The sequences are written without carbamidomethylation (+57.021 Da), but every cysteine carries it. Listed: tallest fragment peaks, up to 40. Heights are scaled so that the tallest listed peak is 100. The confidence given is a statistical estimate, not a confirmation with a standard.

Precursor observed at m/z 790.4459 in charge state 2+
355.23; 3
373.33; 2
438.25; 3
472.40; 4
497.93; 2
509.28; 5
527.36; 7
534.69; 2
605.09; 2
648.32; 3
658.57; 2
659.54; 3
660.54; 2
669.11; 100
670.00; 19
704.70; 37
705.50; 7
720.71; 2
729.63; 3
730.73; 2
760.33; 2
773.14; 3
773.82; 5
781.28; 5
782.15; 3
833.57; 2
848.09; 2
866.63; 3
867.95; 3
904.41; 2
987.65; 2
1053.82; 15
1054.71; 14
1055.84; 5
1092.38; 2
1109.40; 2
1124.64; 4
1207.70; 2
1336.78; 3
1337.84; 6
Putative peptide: ATAPDAPNIAWVLLK
Confidence in the match: very high
Could also be: n/a
Modified residues: none; Calculated mass: 1578.8770 Da; Backbone bonds with an ion: 8 of 14; From protein: Exported protein, putative (ACA1_207480, L8H0M4); Residues: 117-131; Protein's organism: Acanthamoeba castellanii; Precursor neutral mass: 1578.877 Da; Order taken from the database: A1-T2, P4-D5, P7-I9, L13-K15
Explained peaks: [(669.11, "y12^2+"), (704.70, "y13^2+"), (1053.82, "y9"), (509.28, "b6-H2O"), (472.40, "y4"), (1124.64, "y10"), (1336.78, "y12"), (355.23, "y3-H2O"), (729.63, "y6"), (438.25, "b5-H2O"), (373.33, "y3"), (833.57, "b9-H2O"), (1207.70, "b12"), (658.57, "y5"), (904.41, "b10-H2O")]

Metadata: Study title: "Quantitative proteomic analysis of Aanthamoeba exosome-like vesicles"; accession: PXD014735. Organism of origin: Acanthamoeba castellanii. Conditions of this sample: strain: ATCC 30010; material: extracellular vesicles from culture supernatant; medium: PYG medium (proteose peptone yeast extract glucose); extract: exosome-like vesicle protein, trypsin digest, desalted. Protein cleavage by trypsin. Acquired on LTQ Orbitrap with CID. The fragment scans are low resolution (about ±0.5 m/z).